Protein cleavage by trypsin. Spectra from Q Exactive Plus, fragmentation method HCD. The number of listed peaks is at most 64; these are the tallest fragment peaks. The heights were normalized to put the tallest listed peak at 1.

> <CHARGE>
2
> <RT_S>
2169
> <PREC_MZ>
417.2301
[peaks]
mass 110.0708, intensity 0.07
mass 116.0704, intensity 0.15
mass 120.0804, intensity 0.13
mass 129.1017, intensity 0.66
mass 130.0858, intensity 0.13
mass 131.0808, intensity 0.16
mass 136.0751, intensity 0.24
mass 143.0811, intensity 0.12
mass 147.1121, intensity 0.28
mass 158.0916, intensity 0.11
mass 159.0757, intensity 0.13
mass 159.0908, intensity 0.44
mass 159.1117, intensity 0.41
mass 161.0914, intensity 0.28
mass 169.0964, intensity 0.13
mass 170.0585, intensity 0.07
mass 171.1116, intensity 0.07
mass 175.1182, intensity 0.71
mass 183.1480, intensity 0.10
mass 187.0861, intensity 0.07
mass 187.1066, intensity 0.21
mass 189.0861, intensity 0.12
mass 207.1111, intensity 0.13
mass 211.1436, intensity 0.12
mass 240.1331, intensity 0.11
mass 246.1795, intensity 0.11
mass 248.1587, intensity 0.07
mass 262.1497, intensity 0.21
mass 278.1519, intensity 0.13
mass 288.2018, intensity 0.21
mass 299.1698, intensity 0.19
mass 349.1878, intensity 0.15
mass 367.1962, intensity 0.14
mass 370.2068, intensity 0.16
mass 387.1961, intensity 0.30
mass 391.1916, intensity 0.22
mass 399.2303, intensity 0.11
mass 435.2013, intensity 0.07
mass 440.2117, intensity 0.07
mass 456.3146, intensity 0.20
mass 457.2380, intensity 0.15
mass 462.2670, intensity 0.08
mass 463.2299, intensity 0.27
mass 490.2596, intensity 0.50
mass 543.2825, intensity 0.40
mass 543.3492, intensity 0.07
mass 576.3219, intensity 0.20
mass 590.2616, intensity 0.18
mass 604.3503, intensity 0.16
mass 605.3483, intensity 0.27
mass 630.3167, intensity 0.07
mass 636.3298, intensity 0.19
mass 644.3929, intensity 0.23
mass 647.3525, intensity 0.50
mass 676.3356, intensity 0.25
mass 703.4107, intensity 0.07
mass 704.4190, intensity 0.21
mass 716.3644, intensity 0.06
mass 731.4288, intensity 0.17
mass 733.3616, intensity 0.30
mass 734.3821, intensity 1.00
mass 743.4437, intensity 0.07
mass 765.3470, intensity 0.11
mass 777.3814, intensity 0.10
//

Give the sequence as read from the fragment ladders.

The precursor is at m/z 417.2301, its charge is 2+, and its neutral mass is 832.446 Da.

With water plus a proton (19.018) as the starting point, the y ladder from the C-terminus reads:
y1 147.1121: +128.0943 = K
y2 278.1519: +131.0398 = M
y3 349.1878: +71.0359 = A
y4 463.2299: +114.0421 = N
y6 647.3525: +184.1226 = a gap consistent with A + L/I
y7 734.3821: +87.0296 = S
From the final y ion to the whole peptide (MH+): 99.07 = V

Sequence with mass gaps: VS[184.1226]NAMK.

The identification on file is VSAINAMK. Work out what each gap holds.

The gap of 184.1226 is AI, calculated 184.121.
Its calculated mass is 832.448 Da, and the precursor gives 832.446.

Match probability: 99%
Peaks accounted for: y1 147.1121, y2 278.1519, y3 349.1878, y4 463.2299, y6 647.3525, y7 734.3821, b2 187.1066, y1-18 129.1017, y1-17 130.0858, b2-18 169.0964, b3-18 240.1331, a2 159.1117, internal AIN 299.1698, internal AINA 370.2068